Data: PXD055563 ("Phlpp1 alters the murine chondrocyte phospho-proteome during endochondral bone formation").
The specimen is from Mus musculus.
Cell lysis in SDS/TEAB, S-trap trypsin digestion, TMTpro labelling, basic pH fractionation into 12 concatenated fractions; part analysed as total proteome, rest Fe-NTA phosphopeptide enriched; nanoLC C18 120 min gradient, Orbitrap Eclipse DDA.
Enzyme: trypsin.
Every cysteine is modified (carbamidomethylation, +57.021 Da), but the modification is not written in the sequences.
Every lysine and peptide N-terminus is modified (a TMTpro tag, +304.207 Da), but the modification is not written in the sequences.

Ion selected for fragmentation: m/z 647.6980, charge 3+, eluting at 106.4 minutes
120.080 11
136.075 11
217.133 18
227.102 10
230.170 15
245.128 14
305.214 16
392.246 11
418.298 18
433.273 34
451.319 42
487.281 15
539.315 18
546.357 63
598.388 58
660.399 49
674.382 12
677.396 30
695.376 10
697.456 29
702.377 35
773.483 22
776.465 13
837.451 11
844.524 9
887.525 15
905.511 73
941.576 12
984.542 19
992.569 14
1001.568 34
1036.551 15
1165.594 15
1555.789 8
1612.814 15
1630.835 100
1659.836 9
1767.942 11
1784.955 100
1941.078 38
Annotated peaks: nothing assigned
Top candidate: not identified